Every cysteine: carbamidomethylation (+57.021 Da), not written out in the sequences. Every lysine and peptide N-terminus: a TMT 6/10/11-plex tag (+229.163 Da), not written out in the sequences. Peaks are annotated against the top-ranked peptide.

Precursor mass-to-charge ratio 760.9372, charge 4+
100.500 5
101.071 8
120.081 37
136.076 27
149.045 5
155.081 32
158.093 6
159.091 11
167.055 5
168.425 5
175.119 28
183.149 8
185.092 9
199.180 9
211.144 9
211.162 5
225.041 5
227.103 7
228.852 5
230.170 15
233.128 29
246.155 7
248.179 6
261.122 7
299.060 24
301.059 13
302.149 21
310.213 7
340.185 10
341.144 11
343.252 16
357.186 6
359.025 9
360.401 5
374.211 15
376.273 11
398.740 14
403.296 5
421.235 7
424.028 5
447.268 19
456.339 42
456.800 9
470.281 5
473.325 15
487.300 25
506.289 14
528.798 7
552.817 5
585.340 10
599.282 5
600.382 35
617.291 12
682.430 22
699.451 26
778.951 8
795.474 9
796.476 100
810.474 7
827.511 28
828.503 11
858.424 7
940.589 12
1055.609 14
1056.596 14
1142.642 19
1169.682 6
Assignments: 101.071 immonium Q; 120.081 immonium F; 136.076 immonium Y; 155.081 internal PG; 158.093 y1-17; 175.119 y1; 183.149 internal IP-28; 211.144 internal IP; 227.103 internal PE; 230.170 intact tag; 233.128 internal PY-28; 246.155 y2; 261.122 internal PY; 302.149 internal PGF; 340.185 internal IPE; 341.144 internal PEN; 343.252 b1; 357.186 y3-17; 374.211 y3; 456.339 b2; 470.281 y4-17; 487.300 y4; 600.382 y5; 617.291 internal PGFLSD; 682.430 b4; 699.451 y6; 778.951 y14^2+; 796.476 b5; 810.474 y7-17; 827.511 y7; 940.589 y8; 1055.609 y9; 1056.596 b7; 1142.642 y10; 1169.682 b8
Potential peptides:
  IIPENPYILTTPGFLSDIQVIIQAR - 0.99
Mods: only the fixed ones
Matched intensity: 71%
Bonds covered: 17 of 24
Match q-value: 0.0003
Order taken from the database: P3-E4, P6-Y7, L9-T11, P12-L15

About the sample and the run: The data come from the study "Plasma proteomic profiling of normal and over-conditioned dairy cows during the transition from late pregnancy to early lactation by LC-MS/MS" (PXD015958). In terms of species, the sample is from Bos taurus. Recorded for this sample: strain: Holstein; material: blood plasma. The proteins underwent trypsin digestion. Instrument for these spectra: Q Exactive Plus.